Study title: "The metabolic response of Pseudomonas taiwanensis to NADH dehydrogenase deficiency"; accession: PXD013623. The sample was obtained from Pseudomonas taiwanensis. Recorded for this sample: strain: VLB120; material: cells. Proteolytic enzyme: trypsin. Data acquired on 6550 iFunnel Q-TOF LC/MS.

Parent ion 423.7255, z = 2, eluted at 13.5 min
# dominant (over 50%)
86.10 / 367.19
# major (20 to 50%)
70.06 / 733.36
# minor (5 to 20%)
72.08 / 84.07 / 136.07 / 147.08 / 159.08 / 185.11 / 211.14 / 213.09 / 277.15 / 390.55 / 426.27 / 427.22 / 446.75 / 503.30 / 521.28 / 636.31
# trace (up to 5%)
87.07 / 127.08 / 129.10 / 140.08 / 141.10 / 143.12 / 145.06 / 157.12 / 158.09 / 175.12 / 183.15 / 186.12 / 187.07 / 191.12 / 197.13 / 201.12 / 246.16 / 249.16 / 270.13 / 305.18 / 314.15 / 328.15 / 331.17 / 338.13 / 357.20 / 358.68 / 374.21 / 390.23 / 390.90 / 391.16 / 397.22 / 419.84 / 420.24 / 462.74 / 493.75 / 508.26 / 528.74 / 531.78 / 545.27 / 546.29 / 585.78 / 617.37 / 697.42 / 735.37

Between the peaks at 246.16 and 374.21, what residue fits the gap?
They sit 128.05 apart, and that matches glutamine (Q) (residue mass 128.06).

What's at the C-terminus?
Arginine (R)

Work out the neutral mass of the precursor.
845.436 Da, from (m/z − 1.00728) × 2.

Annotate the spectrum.
175.12 [y1 +R]; 246.16 [y2 +A]; 374.21 [y3 +Q]; 521.28 [y4 +F]; 636.31 [y5 +D]; 733.36 [y6 +P]; 367.19 [y6++]; 211.14 [b2 +IP]; 158.09 [y1-NH3]; 183.15 [a2]; 213.09 [internal PD]; 70.06 [imm(P)]; 86.10 [imm(L/I)]

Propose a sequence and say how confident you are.
IPDFQAR (0.99)

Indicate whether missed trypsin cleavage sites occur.
There are none.

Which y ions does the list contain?
y1, y2, y3, y4, y5 and y6.

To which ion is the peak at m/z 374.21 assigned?
The peak at m/z 374.21 comes from y3, that is, the last 3 residues (QAR), charge 1+.